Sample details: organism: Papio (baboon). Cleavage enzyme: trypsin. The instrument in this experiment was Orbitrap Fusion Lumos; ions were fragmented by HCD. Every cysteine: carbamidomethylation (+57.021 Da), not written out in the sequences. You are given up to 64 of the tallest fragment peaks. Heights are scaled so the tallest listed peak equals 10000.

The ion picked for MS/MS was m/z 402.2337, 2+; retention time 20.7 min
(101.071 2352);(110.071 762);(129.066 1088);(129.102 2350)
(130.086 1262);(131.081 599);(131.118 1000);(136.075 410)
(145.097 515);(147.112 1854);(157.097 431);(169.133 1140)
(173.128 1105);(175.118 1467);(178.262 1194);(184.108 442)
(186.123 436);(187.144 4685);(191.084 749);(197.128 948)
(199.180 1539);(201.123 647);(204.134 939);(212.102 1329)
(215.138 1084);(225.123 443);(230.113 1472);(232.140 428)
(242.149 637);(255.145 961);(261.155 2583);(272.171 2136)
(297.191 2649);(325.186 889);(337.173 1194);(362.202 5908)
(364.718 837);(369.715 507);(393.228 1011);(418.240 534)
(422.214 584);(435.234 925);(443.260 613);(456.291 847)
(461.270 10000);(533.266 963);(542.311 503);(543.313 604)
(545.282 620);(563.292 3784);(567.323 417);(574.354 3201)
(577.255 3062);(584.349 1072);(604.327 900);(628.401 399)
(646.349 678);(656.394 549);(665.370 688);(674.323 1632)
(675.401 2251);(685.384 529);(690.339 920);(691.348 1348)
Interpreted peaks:
147.112: y1 +K
204.134: y2 +G
261.155: y3 +G
362.202: y4 +T
461.270: y5 +V
574.354: y6 +I
675.401: y7 +T
129.066: b2 +GA
230.113: b3 +T
543.313: b6 +IVT
129.102: y1-H2O
130.086: y1-NH3
186.123: y2-H2O
443.260: y5-H2O
364.718: y8-H2O²⁺
212.102: b3-H2O
325.186: b4-H2O
101.071: a2
393.228: prec-H2O²⁺
173.128: VT-CO internal
187.144: TI-CO internal
197.128: TI-H2O internal
201.123: VT internal
215.138: TI internal
First choice: GATIVTGGK, 99%
Modified residues: none; Elemental formula: C34H62N10O12; Theoretical neutral mass: 802.4549 Da; Share of listed intensity explained: 55%; Bond coverage: 7 of 8; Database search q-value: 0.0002; Neutral mass: 802.453 Da